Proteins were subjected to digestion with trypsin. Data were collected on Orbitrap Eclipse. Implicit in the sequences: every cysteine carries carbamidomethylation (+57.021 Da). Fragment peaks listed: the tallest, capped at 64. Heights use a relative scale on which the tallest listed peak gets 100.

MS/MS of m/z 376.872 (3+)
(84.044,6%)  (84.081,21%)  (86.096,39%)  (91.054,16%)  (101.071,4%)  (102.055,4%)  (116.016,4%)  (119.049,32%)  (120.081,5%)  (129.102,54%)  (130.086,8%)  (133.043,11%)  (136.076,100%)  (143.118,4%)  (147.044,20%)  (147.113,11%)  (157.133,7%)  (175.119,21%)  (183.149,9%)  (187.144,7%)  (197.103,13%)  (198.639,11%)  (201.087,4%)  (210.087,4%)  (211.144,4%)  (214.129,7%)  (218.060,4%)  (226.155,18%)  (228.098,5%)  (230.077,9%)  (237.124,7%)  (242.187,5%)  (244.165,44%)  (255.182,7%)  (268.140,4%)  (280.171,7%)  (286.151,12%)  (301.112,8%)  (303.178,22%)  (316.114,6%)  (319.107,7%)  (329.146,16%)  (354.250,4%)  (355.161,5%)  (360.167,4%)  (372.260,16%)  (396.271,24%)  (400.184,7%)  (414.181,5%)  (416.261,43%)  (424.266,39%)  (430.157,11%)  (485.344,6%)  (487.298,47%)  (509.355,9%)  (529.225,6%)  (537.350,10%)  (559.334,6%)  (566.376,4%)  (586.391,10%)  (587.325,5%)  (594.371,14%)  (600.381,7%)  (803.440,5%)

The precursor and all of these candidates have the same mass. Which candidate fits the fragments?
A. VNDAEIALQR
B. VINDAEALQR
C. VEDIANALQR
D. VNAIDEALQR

Answer: A
b and y ions matched to peaks: 8 for A, 4 for B, 4 for C and 4 for D.

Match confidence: firm
Peak identities: imm(E-H2O) 84.044 | imm(L/I) 86.096 | imm(Q) 101.071 | imm(E) 102.055 | y1 175.119 | y2-NH3 286.151 | internal-NDA 301.112 | y2 303.178 | internal-DAE 316.114 | b3 329.146 | b4 400.184 | y3 416.261 | internal-NDAE 430.157 | y4 487.298 | b5 529.225 | y5 600.381